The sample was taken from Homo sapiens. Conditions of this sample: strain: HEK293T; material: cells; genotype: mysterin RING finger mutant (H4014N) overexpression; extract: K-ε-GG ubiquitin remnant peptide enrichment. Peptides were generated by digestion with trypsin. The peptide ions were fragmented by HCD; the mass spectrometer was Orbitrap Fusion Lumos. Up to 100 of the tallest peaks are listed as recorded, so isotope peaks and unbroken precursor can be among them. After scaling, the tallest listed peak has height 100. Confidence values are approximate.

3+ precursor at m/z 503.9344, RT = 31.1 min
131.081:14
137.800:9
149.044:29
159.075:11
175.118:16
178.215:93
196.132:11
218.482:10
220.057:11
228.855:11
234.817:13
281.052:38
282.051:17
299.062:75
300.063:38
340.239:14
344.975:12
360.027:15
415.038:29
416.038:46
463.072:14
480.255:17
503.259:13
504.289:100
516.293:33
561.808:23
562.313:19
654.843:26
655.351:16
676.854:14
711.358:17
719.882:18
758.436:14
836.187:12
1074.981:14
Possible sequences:
  ASTQHQVK(gg)NLNR: 99%
Theoretical neutral mass: 1508.7808 Da | Precursor mass error: +0.4 ppm | Backbone bonds with an ion: 6 of 11 | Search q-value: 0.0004 | Protein: Guanine nucleotide-binding protein-like 3-like protein (GNL3L, Q9NVN8) | Neutral mass: 1508.781 Da
Fragment assignments: 131.081 a2, 159.075 b2, 175.118 y1, 480.255 y11^3+, 516.293 y4, 561.808 y8^2+, 562.313 y8^2+ M+1, 711.358 y11-NH3^2+, 719.882 y11^2+, 758.436 y5